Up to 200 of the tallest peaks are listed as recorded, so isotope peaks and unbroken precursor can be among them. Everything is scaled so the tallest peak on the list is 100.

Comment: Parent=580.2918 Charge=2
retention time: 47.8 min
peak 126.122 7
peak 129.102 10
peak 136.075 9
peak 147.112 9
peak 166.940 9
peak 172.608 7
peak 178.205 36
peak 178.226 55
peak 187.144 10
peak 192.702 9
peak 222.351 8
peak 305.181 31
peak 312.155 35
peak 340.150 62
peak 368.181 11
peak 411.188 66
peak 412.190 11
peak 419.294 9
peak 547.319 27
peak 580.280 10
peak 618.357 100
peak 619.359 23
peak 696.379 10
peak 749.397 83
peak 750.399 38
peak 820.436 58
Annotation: 618.357 y5, 749.397 y6, 411.188 b4, 340.150 b3, 820.436 y7, 750.399 y6 isotope, 312.155 a3, 305.181 y3, 547.319 y4, 619.359 y5 isotope, 412.190 b4 isotope, 129.102 y1-H2O, 147.112 y1
Proposed peptide: [Gln->pyro-Glu]-QDIAMAK[GG]SAK [0.99]
Chemical formula: C48H82N14O17S | Theoretical neutral mass: 1158.5703 Da | Precursor mass error: -1.1 ppm | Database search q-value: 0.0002 | Organism: Homo sapiens | Observed mass: 1158.569 Da | Stretches of unproven order: Q1-I3, S8-A9

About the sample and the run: Source species: Homo sapiens. Sample conditions: strain: HEK293T; material: cells; genotype: mysterin ATPase mutant (K2426A/K2775A) overexpression; extract: K-ε-GG ubiquitin remnant peptide enrichment. Enzymatic digestion was performed using trypsin. How were the spectra acquired? On Orbitrap Fusion Lumos, using HCD.